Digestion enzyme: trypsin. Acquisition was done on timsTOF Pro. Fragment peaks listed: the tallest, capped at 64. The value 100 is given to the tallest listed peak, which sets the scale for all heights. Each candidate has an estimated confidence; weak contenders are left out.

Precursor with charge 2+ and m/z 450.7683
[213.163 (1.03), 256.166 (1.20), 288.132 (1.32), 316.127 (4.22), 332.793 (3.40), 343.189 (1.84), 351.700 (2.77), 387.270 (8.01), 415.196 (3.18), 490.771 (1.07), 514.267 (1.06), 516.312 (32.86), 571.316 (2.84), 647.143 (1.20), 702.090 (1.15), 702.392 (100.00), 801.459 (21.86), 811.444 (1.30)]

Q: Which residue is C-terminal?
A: Arginine [R].

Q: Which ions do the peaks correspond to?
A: y(5) at 702.392; y(4) at 516.312; y(6) at 801.459; y(3) at 387.270; int WE at 316.127; int VWE at 415.196; y(5) 2+ at 351.700; y(5)-NH3 2+ at 343.189; int WE-CO at 288.132; b(4) at 514.267

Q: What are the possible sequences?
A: VVWEVLR - confident

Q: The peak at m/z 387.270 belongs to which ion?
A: The ion observed at m/z 387.270 is y(3). It represents the last 3 residues (VLR), charge 1+.